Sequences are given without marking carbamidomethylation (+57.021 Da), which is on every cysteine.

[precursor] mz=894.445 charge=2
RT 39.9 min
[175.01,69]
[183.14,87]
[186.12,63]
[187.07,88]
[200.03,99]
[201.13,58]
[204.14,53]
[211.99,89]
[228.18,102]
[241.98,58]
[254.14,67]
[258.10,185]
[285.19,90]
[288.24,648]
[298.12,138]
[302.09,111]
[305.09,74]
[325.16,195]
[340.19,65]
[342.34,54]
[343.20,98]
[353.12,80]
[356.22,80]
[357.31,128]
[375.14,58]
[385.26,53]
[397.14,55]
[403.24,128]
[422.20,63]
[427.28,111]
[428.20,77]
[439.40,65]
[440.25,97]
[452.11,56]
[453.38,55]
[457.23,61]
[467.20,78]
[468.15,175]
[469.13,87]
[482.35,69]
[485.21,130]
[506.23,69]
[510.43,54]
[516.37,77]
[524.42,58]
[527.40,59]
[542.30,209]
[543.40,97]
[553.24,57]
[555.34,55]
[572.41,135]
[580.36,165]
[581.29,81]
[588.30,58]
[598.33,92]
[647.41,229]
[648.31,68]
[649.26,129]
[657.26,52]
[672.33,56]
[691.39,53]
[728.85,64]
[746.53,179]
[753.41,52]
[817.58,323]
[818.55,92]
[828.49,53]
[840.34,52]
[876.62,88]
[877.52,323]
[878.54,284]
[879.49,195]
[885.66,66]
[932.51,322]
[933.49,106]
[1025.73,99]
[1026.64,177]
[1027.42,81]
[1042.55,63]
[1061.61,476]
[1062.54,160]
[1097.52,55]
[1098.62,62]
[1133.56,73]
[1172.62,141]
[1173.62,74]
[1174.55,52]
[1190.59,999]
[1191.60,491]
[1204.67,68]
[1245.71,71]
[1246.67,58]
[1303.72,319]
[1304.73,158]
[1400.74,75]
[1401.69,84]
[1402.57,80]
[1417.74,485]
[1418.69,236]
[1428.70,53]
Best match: EAGLNIEEDAVMLDIR
ID confidence: high, 99%
Modifications: none
Theoretical neutral mass: 1786.8771 Da
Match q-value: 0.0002
Measured neutral mass: 1786.875 Da
Fragment ions: 183.14: b2-H2O, 201.13: b2, 258.10: b3, 288.24: y2, 343.20: a4, 385.26: y3-H2O, 403.24: y3, 457.23: a5, 467.20: b5-H2O, 485.21: b5, 516.37: y4, 580.36: b6-H2O, 598.33: b6, 647.41: y5, 648.31: y5 isotope, 746.53: y6, 817.58: y7, 818.55: y7 isotope, 828.49: a8, 885.66: p-H2O++, 932.51: y8, 933.49: y8 isotope, 1042.55: b10, 1061.61: y9, 1062.54: y9 isotope, 1172.62: y10-H2O, 1190.59: y10, 1191.60: y10 isotope, 1303.72: y11, 1304.73: y11 isotope, 1400.74: y12-NH3, 1417.74: y12, 1418.69: y12 isotope

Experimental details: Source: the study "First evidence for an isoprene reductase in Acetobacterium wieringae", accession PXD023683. The sample: organism: enrichment culture (Acetobacterium wieringae and Comamonas sp.); material: cells; medium: H2/bicarbonate minimal medium; treatment: isoprene; time: 10 days. The digestion used trypsin. The fragmentation method was HCD, and the measurements were made on Orbitrap Fusion Lumos. MS2 resolution: low (0.5 m/z tolerance).